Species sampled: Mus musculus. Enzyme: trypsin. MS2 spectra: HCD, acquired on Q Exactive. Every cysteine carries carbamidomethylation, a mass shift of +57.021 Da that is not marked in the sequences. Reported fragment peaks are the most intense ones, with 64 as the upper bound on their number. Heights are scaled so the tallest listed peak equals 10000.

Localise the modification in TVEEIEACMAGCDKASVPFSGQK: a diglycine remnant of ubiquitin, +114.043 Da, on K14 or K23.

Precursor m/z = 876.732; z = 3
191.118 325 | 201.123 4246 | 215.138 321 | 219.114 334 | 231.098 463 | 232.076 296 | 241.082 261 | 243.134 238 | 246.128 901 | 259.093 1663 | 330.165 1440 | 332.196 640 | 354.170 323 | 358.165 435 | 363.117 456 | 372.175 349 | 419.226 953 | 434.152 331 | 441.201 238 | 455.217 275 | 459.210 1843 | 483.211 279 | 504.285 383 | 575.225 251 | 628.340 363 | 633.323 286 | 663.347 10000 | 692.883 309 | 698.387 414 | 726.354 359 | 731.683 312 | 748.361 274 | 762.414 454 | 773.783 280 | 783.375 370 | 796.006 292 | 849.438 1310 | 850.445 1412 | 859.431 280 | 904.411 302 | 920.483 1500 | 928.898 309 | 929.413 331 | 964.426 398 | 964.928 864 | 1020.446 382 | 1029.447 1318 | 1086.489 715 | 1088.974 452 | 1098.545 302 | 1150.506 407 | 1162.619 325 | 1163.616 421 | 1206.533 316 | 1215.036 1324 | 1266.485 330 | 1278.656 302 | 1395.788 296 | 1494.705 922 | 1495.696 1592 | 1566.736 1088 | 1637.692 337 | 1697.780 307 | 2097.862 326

Localized to K14: TVEEIEACMAGCDK[+114.0429]ASVPFSGQK. K14, not K23, is consistent with y6+ at 663.347, y8+ at 849.438 and y9+ at 920.483.

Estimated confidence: confident
Matched peaks: y3+ = 332.196; y4+ = 419.226; y6+ = 663.347; y7+ = 762.414; y8+ = 849.438; y9+ = 920.483; y10+ = 1162.619; y13+ = 1494.705; y14++ = 783.375; y16++ = 928.898; y17++ = 964.426; b2+ = 201.123; b3+ = 330.165; b4+ = 459.210; y18-NH3++ = 1020.446; b4-H2O+ = 441.201; internal EI-CO = 215.138; internal EE-CO = 231.098; internal AC = 232.076; internal EE-H2O = 241.082; internal EI = 243.134; internal EE = 259.093; internal ACM = 363.117; internal EEI = 372.175; internal ACMA = 434.152; internal GCDK[+114.0429] = 575.225; y8+ iso1 = 850.445; y17++ iso1 = 964.928; y10+ iso1 = 1163.616; y13+ iso1 = 1495.696